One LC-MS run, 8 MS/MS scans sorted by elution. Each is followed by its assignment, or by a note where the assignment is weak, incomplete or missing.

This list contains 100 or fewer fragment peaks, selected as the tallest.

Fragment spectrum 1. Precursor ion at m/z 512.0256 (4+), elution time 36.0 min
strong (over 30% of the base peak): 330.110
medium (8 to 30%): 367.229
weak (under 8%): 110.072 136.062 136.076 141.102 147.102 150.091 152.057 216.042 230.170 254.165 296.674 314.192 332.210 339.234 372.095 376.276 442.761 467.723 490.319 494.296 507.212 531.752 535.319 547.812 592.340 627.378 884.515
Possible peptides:
1. (tmt)-HPAGVY(ph)QVSGLHNK(tmt)	0.99
Monoisotopic mass: 2044.0661 Da; Explained intensity: 31%; Organism: Homo sapiens
Peak annotations: immonium H (110.07), immonium Y (136.08), immonium Y(ph) (216.04), tag ion (230.17), b4^2 (296.67), y3^2 (314.19), a1 (339.23), b1 (367.23), y1 (376.28), y6^2 (442.76), b6^2 (467.72), y2 (490.32), b7^2 (531.75), b3 (535.32), y8-NH3^2 (547.81), b4 (592.34), y3 (627.38), y6 (884.52)

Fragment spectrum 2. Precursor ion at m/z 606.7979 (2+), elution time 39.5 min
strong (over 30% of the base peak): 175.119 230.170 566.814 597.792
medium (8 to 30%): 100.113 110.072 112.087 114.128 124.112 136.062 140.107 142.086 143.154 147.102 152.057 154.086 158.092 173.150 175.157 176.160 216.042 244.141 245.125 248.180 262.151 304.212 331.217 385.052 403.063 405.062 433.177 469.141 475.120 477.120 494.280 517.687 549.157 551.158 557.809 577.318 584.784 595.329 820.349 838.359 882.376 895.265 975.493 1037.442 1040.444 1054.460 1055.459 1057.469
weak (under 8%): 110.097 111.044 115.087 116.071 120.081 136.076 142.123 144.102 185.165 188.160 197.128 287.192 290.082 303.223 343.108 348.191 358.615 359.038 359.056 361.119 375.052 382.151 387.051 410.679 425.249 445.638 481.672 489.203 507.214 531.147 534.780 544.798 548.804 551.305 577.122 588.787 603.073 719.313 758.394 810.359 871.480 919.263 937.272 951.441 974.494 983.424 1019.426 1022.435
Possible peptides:
1. (tmt)-TYTY(ph)ISR	0.99
Monoisotopic mass: 1211.5790 Da; Explained intensity: 34%
Peak annotations: immonium R-NH3 (112.09), immonium Y (136.08), y1-NH3 (158.09), y1 (175.12), immonium Y(ph) (216.04), tag ion (230.17), y2-H2O (244.14), y2-NH3 (245.13), y2 (262.15), a1 (303.22), b1 (331.22), y6-NH3^2 (433.18), b2 (494.28), prec-H3PO4^2 (557.81), b3-H2O (577.32), b3 (595.33), prec-H2O^2 (597.79), y5 (719.31), a4 (810.36), b4-H2O (820.35), b4 (838.36), y6 (882.38), b5 (951.44)

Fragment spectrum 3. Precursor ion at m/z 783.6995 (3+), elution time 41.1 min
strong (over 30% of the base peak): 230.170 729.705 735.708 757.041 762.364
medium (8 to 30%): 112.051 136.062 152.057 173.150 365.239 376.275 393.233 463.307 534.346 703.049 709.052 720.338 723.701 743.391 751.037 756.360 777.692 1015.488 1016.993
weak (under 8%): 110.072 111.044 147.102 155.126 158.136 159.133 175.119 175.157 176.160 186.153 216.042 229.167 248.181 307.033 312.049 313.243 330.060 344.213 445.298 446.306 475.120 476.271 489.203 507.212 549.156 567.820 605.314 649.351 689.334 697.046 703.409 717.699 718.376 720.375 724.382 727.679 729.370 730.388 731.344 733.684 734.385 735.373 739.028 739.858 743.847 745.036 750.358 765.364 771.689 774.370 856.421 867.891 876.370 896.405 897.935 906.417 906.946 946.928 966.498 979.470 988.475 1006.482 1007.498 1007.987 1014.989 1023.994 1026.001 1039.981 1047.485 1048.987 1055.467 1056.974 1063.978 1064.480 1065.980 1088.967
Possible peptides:
1. (tmt)-YM(ox)EDST(ph)YY(ph)K(tmt)ASK(tmt)	0.45
2. (tmt)-YM(ox)EDS(ph)TYY(ph)K(tmt)ASK(tmt)	0.20
3. (tmt)-YM(ox)EDSTY(ph)Y(ph)K(tmt)ASK(tmt)	0.20
4. (tmt)-YM(ox)EDST(ph)Y(ph)YK(tmt)ASK(tmt)	0.05
Same sequence; the site is what is uncertain.
Organism: Homo sapiens
Peak annotations, assuming the first: immonium Y(ph) (216.04), tag ion (230.17), a1 (365.24), y1 (376.28), b1 (393.23), y2-H2O (445.30), y4^2 (446.31), y2 (463.31), b2-CH4SO (476.27), y3 (534.35), y5^2 (567.82), b3-CH4SO (605.31), y6^2 (649.35), b4-CH4SO (720.34), y7-NH3^2 (731.34), y8-H3PO4^2 (734.39), y7^2 (739.86), prec-H3PO4^3 (751.04), prec-CH4SO^3 (762.36), y8-H2O^2 (774.37), prec-H2O^3 (777.69), y10-H3PO4^2 (856.42), y10-H2O^2 (896.41)

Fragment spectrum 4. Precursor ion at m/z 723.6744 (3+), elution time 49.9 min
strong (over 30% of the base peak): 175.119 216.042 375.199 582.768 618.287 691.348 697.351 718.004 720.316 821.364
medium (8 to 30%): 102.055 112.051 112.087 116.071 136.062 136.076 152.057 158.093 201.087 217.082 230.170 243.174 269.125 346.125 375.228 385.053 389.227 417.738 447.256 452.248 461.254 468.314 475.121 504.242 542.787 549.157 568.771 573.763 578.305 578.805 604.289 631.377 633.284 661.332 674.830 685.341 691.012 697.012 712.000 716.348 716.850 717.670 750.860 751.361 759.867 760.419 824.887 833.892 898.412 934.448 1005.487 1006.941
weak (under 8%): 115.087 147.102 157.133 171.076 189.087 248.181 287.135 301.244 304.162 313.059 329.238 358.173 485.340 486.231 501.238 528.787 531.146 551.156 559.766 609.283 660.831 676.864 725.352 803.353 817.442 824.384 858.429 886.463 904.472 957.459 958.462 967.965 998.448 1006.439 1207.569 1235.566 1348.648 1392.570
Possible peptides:
1. (tmt)-VRYEGSY(ph)ALTSEEAER	0.99
Monoisotopic mass: 2167.9990 Da; Explained intensity: 63%; Organism: Homo sapiens
Peak annotations: immonium E (102.06), immonium R-NH3 (112.09), immonium Y (136.08), y1-NH3 (158.09), int(TS-H2O) (171.08), y1 (175.12), int(TS) (189.09), int(EA) (201.09), immonium Y(ph) (216.04), int(SE) (217.08), tag ion (230.17), b2^2 (243.17), y2-NH3 (287.14), a1 (301.24), y2 (304.16), b1 (329.24), int(SEE) (346.13), y3-NH3 (358.17), y3 (375.20), b4^2 (389.23), b5^2 (417.74), b6-H2O^2 (452.25), b6^2 (461.25), b2-NH3 (468.31), b2 (485.34), y4-H2O (486.23), y4 (504.24), b7-H2O^2 (573.76), b7^2 (582.77), b8-H2O^2 (609.28), b8^2 (618.29), b3-NH3 (631.38), y5 (633.28), b9^2 (674.83), prec-H3PO4^3 (691.01), b10-H2O^2 (716.35), b10-H2O^2 13C (716.85), prec-H2O^3 (717.67), prec-NH3^3 (718.00), y6 (720.32), b10^2 (725.35), b11-H2O^2 (759.87), b4-NH3 (760.42), y7-H2O (803.35), b5-NH3 (817.44), y7 (821.36), b12-H2O^2 (824.38), b6-NH3 (904.47), y8 (934.45), y9 (1005.49), a8 (1207.57), b8 (1235.57), b9 (1348.65), y12 (1392.57)

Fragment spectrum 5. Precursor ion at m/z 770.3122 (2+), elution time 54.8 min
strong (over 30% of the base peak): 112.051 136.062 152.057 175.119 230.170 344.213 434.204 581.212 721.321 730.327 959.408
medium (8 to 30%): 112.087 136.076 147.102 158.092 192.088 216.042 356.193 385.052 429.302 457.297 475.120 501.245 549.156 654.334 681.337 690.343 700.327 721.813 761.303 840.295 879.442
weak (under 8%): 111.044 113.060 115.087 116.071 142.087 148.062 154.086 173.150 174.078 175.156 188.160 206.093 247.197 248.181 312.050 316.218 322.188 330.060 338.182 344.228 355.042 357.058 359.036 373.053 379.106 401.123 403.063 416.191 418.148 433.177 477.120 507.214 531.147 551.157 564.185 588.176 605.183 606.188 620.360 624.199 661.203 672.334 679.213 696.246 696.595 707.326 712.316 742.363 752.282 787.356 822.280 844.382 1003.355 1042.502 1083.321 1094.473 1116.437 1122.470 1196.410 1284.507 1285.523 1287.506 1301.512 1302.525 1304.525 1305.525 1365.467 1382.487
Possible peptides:
1. (tmt)-NLY(ph)SGDYY(ph)R	0.99
Monoisotopic mass: 1538.6047 Da; Explained intensity: 34%; Organism: Homo sapiens
Peak annotations: immonium R-NH3 (112.09), immonium Y (136.08), y1-NH3 (158.09), y1 (175.12), immonium Y(ph) (216.04), tag ion (230.17), a1 (316.22), b1 (344.21), y2-NH3 (401.12), y2 (418.15), a2 (429.30), b2 (457.30), y3-NH3 (564.19), y3 (581.21), a3 (672.33), y4-NH3 (679.21), y4 (696.25), b3 (700.33), prec-H3PO4^2 (721.32), prec-H2O^2 (761.30), b4 (787.36), y6-H2O (822.28), y6 (840.30), b5 (844.38), b6 (959.41), y7 (1083.32), a7 (1094.47), b7 (1122.47), y8 (1196.41)

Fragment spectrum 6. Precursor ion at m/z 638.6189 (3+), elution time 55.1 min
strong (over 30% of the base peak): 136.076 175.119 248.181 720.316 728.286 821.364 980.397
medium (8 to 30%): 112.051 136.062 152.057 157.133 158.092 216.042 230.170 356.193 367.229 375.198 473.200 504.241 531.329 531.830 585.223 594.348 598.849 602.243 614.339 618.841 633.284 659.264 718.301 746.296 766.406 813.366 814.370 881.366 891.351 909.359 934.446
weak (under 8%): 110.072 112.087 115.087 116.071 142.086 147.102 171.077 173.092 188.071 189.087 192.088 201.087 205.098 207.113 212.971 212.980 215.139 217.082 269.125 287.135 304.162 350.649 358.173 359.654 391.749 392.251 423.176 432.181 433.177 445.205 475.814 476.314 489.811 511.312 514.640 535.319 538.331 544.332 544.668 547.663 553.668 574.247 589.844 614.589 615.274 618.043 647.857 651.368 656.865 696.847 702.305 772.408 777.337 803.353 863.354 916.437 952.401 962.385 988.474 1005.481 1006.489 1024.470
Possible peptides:
1. (tmt)-Y(ph)EGSYALTSEEAER	0.99
Monoisotopic mass: 1912.8295 Da; Explained intensity: 58%; Organism: Homo sapiens
Peak annotations: immonium R-NH3 (112.09), immonium Y (136.08), y1-NH3 (158.09), int(TS-H2O) (171.08), int(EA-CO) (173.09), y1 (175.12), int(TS) (189.09), int(EA) (201.09), int(LT) (215.14), immonium Y(ph) (216.04), int(SE) (217.08), tag ion (230.17), y2-NH3 (287.14), y2 (304.16), y3-NH3 (358.17), y3 (375.20), a1 (445.21), b1 (473.20), y4 (504.24), a2 (574.25), b2 (602.24), y5-H2O (615.27), y5 (633.28), b3 (659.26), y6-H2O (702.31), a4 (718.30), y6 (720.32), b4-H2O (728.29), b4 (746.30), y7-H2O (803.35), y7 (821.36), a5 (881.37), b5-H2O (891.35), b5 (909.36), y8-H2O (916.44), y8 (934.45), a6 (952.40), b6-H2O (962.39), b6 (980.40), y9 (1005.48)

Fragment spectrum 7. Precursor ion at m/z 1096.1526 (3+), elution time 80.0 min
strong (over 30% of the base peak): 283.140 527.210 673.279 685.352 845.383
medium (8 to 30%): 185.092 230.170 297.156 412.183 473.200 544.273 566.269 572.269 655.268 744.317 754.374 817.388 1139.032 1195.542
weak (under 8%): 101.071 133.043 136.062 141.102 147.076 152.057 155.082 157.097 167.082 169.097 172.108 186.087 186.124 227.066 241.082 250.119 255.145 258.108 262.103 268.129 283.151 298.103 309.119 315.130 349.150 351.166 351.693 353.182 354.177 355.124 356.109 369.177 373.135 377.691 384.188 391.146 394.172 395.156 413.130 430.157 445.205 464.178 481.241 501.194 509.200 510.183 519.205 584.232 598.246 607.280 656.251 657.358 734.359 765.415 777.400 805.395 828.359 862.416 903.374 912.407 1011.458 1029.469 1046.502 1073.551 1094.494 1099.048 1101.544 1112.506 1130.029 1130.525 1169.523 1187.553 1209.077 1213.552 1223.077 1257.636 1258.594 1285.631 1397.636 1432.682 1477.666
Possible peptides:
1. (tmt)-Y(ph)VLC(cam)PSTT(ph)PSPAQPADRGSPAAPGQEDGA	0.65
2. (tmt)-Y(ph)VLC(cam)PSTTPSPAQPADRGS(ph)PAAPGQEDGA	0.20
3. (tmt)-Y(ph)VLC(cam)PSTTPS(ph)PAQPADRGSPAAPGQEDGA	0.05
Same sequence; the site is what is uncertain.
Organism: Homo sapiens
Peak annotations, assuming the first: immonium Q (101.07), immonium C(cam) (133.04), int(PA-CO) (141.10), y2 (147.08), int(PG) (155.08), int(PS-CO) (157.10), int(PS-H2O) (167.08), int(PA) (169.10), int(PS) (185.09), int(GQ) (186.09), tag ion (230.17), int(QE) (258.11), y3 (262.10), int(PGQ) (283.14), int(PAQ) (297.16), int(GQE) (315.13), int(PSPA) (353.18), int(APGQ) (354.18), y4-H2O (373.14), int(SPAQ) (384.19), y4 (391.15), int(QPAD) (412.18), int(GQED) (430.16), a1 (445.21), b1 (473.20), int(PSPAQ) (481.24), y5-H2O (501.19), y5 (519.21), int(PGQED) (527.21), a2 (544.27), b2 (572.27), int(PGQEDG) (584.23), y7-H2O (655.27), y7-NH3 (656.25), a3 (657.36), y7 (673.28), b3 (685.35), y8 (744.32), a4 (817.39), b4 (845.38), y10 (912.41), b6-H2O (1011.46), b6 (1029.47), b7-H2O (1112.51), b7 (1130.53), b19-H3PO4^2 (1139.03), b20-H3PO4^2 (1187.55), y13-NH3 (1195.54), b8-H3PO4 (1213.55), b21-H3PO4^2 (1223.08), b22-H3PO4^2 (1258.59), b10-H3PO4 (1397.64), y16-H2O (1477.67)

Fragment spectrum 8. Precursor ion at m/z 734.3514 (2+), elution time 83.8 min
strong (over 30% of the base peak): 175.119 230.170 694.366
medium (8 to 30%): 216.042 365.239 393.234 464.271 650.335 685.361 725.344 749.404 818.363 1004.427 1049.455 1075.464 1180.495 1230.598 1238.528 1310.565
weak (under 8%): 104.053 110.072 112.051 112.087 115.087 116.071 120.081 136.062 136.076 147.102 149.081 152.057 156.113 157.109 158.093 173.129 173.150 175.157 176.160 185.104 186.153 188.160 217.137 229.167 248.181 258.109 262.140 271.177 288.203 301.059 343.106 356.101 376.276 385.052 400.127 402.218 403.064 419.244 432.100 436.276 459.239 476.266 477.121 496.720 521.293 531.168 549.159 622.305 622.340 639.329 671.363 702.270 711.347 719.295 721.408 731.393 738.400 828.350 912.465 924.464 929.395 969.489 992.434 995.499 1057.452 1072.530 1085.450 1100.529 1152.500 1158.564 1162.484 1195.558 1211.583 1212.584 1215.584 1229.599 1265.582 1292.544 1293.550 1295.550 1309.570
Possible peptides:
1. (tmt)-YAGEVY(ph)GMIR	0.99
Monoisotopic mass: 1466.6832 Da; Explained intensity: 58%; Organism: Homo sapiens
Peak annotations: immonium M (104.05), immonium R-NH3 (112.09), immonium Y (136.08), y1-H2O (157.11), y1-NH3 (158.09), y1 (175.12), immonium Y(ph) (216.04), tag ion (230.17), int(AGE) (258.11), y2-NH3 (271.18), y2 (288.20), int(Y(ph)G) (301.06), int(VY(ph)) (343.11), a1 (365.24), b1 (393.23), int(VY(ph)G) (400.13), y3-NH3 (402.22), y3 (419.24), int(Y(ph)GM) (432.10), a2 (436.28), y4-NH3 (459.24), b2 (464.27), y4 (476.27), b3 (521.29), int(VY(ph)GM) (531.17), a4 (622.34), b4 (650.34), prec-H3PO4^2 (685.36), y5-NH3 (702.27), y5 (719.30), a5 (721.41), prec-H2O^2 (725.34), b5-H2O (731.39), b5 (749.40), y6 (818.36), y7-H2O (929.40), b6 (992.43), y8 (1004.43), b7 (1049.46), y9-H2O (1057.45), y9 (1075.46), a8 (1152.50), b8-H2O (1162.48), b8 (1180.50)

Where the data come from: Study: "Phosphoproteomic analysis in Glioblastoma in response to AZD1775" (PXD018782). Sampled organism(s): Homo sapiens. Urea lysis, DTT/iodoacetamide, trypsin digestion, C18 desalting, TMT6/TMT10 (or TMT5) labelling; phosphotyrosine immunoprecipitation plus Fe-NTA spin column enrichment (supernatant kept); nanoLC on Agilent 1200 with Q Exactive/HF data-dependent acquisition. Sample details: strain: patient-derived xenograft line GBM22; material: glioblastoma xenograft tumour tissue; health: glioblastoma; method: TMT6plex labelling. The digest was prepared with trypsin. The spectra were recorded with HCD fragmentation.